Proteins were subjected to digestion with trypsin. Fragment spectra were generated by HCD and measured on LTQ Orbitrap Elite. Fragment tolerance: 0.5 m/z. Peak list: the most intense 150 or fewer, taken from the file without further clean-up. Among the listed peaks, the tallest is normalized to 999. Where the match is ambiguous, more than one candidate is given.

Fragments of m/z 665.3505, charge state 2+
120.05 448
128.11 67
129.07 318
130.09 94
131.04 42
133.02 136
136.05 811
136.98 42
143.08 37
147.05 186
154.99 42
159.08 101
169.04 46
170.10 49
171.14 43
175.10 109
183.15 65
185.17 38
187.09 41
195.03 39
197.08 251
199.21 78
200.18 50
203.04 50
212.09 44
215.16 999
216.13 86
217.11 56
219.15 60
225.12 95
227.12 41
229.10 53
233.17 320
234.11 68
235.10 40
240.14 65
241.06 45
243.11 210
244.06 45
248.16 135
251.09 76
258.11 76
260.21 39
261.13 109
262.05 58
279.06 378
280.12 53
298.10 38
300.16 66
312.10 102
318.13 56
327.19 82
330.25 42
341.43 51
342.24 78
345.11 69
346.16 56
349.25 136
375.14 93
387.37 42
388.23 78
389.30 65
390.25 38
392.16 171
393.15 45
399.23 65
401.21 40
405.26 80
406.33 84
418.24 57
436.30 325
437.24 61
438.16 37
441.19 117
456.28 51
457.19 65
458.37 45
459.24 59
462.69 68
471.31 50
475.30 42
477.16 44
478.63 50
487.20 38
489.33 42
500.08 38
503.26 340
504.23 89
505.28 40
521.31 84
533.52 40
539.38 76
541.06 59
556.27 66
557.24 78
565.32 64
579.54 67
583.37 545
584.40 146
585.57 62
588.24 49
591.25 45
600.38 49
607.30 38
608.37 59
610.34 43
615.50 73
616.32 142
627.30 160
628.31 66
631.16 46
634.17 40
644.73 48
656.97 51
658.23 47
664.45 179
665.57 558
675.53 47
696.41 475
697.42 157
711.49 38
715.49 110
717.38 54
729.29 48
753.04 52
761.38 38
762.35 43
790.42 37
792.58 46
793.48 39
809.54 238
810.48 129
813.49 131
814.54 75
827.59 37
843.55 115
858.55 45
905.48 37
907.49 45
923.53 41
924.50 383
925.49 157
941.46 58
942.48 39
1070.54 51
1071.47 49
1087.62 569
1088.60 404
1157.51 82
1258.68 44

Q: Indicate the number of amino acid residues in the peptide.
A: Peptide length = 11 residues.

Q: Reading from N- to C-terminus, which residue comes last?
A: Lysine, written K.

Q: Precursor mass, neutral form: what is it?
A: 1328.686 Da, i.e. (m/z − 1.00728) × 2.

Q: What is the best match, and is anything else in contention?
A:
1) EIYDLLFSTTK (99%)

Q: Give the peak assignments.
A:
mz,ion
120.05,imm. F
129.07,y1-H2O
136.05,imm. Y
147.05,y1
215.16,a2
225.12,b2-H2O
243.11,b2
248.16,y2
349.25,y3
388.23,b3-H2O
406.33,b3
418.24,y4-H2O
436.30,y4
437.24,y4 isotope
503.26,b4-H2O
504.23,b4-H2O isotope
521.31,b4
565.32,y5-H2O
583.37,y5
584.40,y5 isotope
616.32,b5-H2O
696.41,y6
697.42,y6 isotope
809.54,y7
810.48,y7 isotope
907.49,y8-NH3
924.50,y8
925.49,y8 isotope
1070.54,y9-NH3
1087.62,y9
1088.60,y9 isotope